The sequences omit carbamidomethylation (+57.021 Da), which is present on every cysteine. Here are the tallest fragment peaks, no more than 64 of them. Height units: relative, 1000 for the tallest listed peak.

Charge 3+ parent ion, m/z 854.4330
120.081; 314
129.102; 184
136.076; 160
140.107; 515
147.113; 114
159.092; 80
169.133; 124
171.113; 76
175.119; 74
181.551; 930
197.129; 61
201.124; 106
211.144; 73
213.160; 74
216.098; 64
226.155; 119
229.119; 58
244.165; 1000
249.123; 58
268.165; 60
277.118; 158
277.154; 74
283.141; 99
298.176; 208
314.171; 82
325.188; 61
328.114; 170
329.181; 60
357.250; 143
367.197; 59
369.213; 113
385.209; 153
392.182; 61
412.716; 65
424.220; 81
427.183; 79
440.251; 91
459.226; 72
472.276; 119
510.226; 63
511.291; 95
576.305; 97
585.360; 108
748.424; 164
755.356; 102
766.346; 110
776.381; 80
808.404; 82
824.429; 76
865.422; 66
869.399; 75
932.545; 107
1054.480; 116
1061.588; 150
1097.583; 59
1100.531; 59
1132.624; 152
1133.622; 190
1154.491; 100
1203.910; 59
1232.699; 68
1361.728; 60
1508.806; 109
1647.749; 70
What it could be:
1. DDPVTNLNNAFEVAEK[+56.0262]YLDIPK: probable, 90%
PTMs: propionylation on K16; Chemical formula: C115H177N27O39; Calculated monoisotopic mass: 2560.2697 Da; Error: +2.9 ppm; Cleavages seen: 14 of 21; Order not shown by the fragments: D1-P3, T5-L7, N9-A10, F11-V13
Fragment assignments: imm F 120.081 | y1-H2O 129.102 | imm Y 136.076 | y1 147.113 | y2-H2O 226.155 | y2 244.165 | internal PVT 298.176 | b3 328.114 | internal TNL 329.181 | y3 357.250 | internal AEK[+56.0262]-H2O 367.197 | internal AEK[+56.0262] 385.209 | internal YLD 392.182 | b4 427.183 | y4 472.276 | internal K[+56.0262]YLD 576.305 | y5 585.360 | y6 748.424 | b7 755.356 | b8 869.399 | y7 932.545 | b10 1054.480 | y8 1061.588 | y9 1132.624 | y9 13C 1133.622

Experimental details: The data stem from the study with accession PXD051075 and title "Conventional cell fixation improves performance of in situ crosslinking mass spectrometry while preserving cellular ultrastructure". Species in the dataset: Escherichia coli and Homo sapiens. Sample details: strain: A549; material: cells; treatment: no fixation; dose: 1 mM labeling reagent; time: 30 min labeling; medium: Ham's F-12K with 10% FBS. Cleaved with trypsin. Acquisition: HCD on Orbitrap Eclipse.